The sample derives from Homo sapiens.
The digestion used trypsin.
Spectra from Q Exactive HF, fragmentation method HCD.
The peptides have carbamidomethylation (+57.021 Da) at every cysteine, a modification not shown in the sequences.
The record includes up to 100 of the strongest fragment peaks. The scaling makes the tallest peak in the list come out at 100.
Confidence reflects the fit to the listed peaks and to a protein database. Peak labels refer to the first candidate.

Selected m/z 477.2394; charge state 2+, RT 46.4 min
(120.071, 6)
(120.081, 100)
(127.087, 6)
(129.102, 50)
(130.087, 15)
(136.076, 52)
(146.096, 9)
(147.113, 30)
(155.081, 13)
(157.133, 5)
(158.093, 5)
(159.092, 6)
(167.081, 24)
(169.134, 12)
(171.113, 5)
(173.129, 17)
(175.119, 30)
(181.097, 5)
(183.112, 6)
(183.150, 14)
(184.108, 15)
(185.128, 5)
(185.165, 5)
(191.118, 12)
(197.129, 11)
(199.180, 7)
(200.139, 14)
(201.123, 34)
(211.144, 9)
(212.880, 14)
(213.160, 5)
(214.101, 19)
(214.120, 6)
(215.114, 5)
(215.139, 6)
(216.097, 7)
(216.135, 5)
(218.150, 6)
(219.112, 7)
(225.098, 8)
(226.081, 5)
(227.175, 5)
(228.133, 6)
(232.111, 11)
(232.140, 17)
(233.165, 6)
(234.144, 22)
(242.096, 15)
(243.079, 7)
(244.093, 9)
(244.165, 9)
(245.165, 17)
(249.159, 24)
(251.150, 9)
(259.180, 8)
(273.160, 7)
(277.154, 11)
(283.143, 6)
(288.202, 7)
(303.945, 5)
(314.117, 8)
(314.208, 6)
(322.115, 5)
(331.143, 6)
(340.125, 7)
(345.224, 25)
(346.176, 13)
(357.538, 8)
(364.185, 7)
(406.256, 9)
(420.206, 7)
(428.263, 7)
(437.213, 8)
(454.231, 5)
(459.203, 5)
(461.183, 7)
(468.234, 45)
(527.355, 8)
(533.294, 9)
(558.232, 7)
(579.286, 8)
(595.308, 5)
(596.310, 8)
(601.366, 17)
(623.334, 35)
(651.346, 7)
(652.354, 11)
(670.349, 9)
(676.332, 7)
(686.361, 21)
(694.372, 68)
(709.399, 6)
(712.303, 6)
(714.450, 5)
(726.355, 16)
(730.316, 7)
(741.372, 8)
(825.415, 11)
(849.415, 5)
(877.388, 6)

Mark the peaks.
y1 +R at 175.119 | y2 +G at 232.140 | y3 +L at 345.224 | y5 +FM at 623.334 | y6 +A at 694.372 | y7 +M at 825.415 | b3 +QMA at 331.143 | y1-NH3 at 158.093 | y2-NH3 at 215.114 | b2-H2O at 242.096 | b2-NH3 at 243.079 | b3-NH3 at 314.117 | b4-NH3 at 461.183 | a2 at 232.111 | prec-H2O(2+) at 468.234 | imm. F at 120.081

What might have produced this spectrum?
  QMAFMLGR	99%

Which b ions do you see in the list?
b3.

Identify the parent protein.
26S proteasome non-ATPase regulatory subunit 2 (PSMD2, Q13200), residues 293 to 300.